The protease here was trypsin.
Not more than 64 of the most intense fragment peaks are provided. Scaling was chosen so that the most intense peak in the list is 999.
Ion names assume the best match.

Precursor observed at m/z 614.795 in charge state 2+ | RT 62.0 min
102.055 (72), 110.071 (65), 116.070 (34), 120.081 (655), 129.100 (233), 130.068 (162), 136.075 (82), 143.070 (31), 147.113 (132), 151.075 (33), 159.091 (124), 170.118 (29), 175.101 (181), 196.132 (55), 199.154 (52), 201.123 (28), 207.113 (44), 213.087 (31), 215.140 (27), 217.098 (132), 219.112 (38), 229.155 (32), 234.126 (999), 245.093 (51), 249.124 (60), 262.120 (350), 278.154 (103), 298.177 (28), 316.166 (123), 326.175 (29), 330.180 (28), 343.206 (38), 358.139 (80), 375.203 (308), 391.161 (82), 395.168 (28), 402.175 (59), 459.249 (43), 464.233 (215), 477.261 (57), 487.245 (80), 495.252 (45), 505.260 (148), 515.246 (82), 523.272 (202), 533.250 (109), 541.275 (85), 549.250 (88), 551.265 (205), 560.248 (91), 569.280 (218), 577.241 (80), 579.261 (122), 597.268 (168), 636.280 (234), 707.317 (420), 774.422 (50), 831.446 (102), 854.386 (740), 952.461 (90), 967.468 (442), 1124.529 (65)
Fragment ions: [(120.081, "Imm-F"), (147.113, "y1"), (159.091, "Imm-W"), (219.112, "internal FA"), (234.126, "a2"), (245.093, "b2-17"), (262.120, "b2"), (278.154, "y2"), (375.203, "b3"), (391.161, "internal FAGD"), (464.233, "y3"), (579.261, "y4"), (636.280, "y5"), (707.317, "y6"), (854.386, "y7"), (967.468, "y8")]
Peptide candidates: {"NFLFAGDWMK": "99%"}
Modified residues: none | Matched intensity: 57% | Cleavages seen: 8 of 9 | Measured neutral mass: 1227.575 Da | Order not shown by the fragments: N1-F2